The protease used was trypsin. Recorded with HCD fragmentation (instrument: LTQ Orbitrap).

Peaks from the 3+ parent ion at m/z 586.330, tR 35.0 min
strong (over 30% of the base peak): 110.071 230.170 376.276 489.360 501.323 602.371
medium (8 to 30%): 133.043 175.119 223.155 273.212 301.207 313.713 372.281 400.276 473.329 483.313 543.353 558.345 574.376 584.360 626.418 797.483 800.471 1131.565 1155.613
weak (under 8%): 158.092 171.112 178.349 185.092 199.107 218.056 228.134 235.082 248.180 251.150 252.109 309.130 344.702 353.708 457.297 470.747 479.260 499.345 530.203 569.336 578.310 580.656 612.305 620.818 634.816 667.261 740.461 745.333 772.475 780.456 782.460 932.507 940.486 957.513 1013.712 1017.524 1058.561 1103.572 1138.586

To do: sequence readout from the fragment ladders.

Precursor at m/z 586.330 and 3+, hence neutral mass 1755.968 Da.

Reading the y ions from the C-terminus, with water plus a proton (19.018) as the start:
y1 376.276: +357.258 = K(+229.16)
y2 489.360: +113.084 = L/I
y3 626.418: +137.058 = H
y4 740.461: +114.043 = N
y5 797.483: +57.022 = G
y6 957.513: +160.030 = C(+57.02)
y7 1058.561: +101.048 = T
y8 1155.613: +97.052 = P
From the end of the y ladder to the whole peptide (MH+): 601.36 = a gap, left open

b ions, from the N-terminus, starting at a proton (1.007):
b1 301.207: +300.200 = A with the terminal +229.16
b2 400.276: +99.069 = V
b3 501.323: +101.047 = T
b4 602.371: +101.048 = T
b6 800.471: +198.100 = possibly P + T (order not shown)
b8 1017.524: +217.053 = possibly C(+57.02) + G (order not shown)
b9 1131.565: +114.041 = N
Going from the last b ion to the whole peptide (MH+ minus water): 607.40 = a gap, left open

The matched sequence, (tmt)-AVTTPTC(cam)GNHIK(tmt), has a theoretical mass of 1755.971 Da. Note that the steps do not separate L from I.

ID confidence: firm, 99%
Fragment assignments:
y1 +K(tmt): 376.28
y2 +I: 489.36
y3 +H: 626.42
y3++: 313.71
y4 +N: 740.46
y5 +G: 797.48
y6 +C(cam): 957.51
y6++: 479.26
y7 +T: 1058.56
y8 +P: 1155.61
y8++: 578.31
b1 +(tmt)-A: 301.21
b2 +V: 400.28
b3 +T: 501.32
b4 +T: 602.37
b6 +PT: 800.47
b8 +C(cam)G: 1017.52
b9 +N: 1131.57
b10++ +H: 634.82
y5-NH3: 780.46
y6-NH3: 940.49
y6-NH3++: 470.75
y8-NH3: 1138.59
b3-H2O: 483.31
b4-H2O: 584.36
b6-H2O: 782.46
a1: 273.21
a2: 372.28
a3: 473.33
a4: 574.38
a6: 772.48
a9: 1103.57
prec-NH3+++: 580.66
internal-TP-CO: 171.11
internal-TP: 199.11
internal-HI-CO: 223.16
internal-HI: 251.15
internal-NH: 252.11
internal-GNH: 309.13
internal-PTC(cam)GN: 530.20
internal-PTC(cam)GNH: 667.26
imm H: 110.07
imm C(cam): 133.04
tag ion: 230.17